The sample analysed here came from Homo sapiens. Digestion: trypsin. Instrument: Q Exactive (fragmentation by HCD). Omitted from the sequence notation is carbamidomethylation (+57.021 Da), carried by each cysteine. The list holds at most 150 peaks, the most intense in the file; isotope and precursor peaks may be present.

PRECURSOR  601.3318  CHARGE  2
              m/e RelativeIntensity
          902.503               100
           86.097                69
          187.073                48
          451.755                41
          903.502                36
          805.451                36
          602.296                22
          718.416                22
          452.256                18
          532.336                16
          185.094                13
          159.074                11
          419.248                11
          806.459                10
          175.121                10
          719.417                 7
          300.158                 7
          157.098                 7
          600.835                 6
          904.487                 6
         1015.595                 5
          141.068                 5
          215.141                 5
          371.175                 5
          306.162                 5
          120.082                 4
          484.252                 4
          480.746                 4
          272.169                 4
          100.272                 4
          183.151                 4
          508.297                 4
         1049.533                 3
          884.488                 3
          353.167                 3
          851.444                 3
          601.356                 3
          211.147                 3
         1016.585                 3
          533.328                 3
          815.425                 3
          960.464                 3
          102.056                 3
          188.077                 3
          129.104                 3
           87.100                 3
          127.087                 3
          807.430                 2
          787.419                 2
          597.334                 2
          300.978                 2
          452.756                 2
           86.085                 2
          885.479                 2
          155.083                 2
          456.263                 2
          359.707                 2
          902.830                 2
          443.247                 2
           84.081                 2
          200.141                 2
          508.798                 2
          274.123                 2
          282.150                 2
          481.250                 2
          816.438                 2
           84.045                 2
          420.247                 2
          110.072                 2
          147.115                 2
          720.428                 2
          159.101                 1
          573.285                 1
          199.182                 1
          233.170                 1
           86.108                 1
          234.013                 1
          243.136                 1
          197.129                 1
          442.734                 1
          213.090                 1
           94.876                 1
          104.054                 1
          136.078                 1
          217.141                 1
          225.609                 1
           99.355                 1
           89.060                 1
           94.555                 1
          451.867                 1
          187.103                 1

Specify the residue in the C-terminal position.
Arginine [R].

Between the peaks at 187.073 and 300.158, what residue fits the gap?
The gap is 113.085, which matches leucine or isoleucine (L/I), residue mass 113.084.

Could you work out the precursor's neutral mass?
Result 1200.649 Da; calc: (m/z − 1.00728) × 2.

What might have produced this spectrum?
GELPSWILMR
Confidence: 99%

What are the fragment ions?
immonium E-H2O: 84.045
immonium L/I: 86.097
immonium L/I M+1: 87.100
immonium E: 102.056
immonium M: 104.054
internal PS-CO: 157.098
y1: 175.121
internal LP-CO: 183.151
internal PS: 185.094
b2: 187.073
b2 M+1: 188.077
internal LP: 211.147
internal EL-CO: 215.141
internal EL: 243.136
internal SW: 274.123
b3-H2O: 282.150
b3: 300.158
y2: 306.162
internal PSW-H2O: 353.167
y5^2: 359.707
internal PSW: 371.175
y3: 419.248
y7-NH3^2: 443.247
y7^2: 451.755
y7^2 M+1: 452.256
y7^2 M+2: 452.756
y8^2: 508.297
y8^2 M+1: 508.798
y4: 532.336
y5: 718.416
y5 M+1: 719.417
y6: 805.451
y6 M+1: 806.459
y7-H2O: 884.488
y7-NH3: 885.479
y7: 902.503
y7 M+1: 903.502
y8: 1015.595

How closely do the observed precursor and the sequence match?
The calculated m/z is 601.3235, so the error is +13.7 ppm.

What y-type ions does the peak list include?
y1, y2, y3, y4, y5, y6, y7 and y8.

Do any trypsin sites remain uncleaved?
No missed sites.